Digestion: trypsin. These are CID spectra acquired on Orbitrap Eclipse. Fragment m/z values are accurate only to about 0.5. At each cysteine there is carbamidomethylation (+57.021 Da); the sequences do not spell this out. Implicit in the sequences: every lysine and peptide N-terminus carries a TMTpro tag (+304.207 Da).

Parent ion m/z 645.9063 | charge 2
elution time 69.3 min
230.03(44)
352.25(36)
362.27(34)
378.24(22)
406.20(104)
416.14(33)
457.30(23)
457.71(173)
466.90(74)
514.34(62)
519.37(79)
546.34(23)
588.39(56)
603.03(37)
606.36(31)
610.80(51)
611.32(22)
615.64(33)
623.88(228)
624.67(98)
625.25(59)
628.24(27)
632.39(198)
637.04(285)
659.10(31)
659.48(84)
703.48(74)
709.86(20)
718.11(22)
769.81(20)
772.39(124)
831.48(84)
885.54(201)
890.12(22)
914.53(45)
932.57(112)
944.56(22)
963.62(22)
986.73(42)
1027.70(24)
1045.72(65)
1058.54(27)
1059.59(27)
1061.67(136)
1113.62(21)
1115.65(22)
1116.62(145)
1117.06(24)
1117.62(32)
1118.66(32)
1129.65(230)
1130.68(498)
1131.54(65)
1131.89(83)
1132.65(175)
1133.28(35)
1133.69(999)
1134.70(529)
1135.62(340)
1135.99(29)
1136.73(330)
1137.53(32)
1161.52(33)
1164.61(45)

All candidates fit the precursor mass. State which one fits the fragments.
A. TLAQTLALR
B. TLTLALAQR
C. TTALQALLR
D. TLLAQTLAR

Select D (TLLAQTLAR).

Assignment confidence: firm, 99%
Fragment annotation: 378.24 a1 | 406.20 b1 | 519.37 b2 | 588.39 y5 | 632.39 b3 | 637.04 prec-H2O^2 | 659.48 y6 | 703.48 b4 | 772.39 y7 | 831.48 b5 | 885.54 y8 | 914.53 b6-H2O | 932.57 b6 | 1027.70 b7-H2O | 1045.72 b7 | 1116.62 b8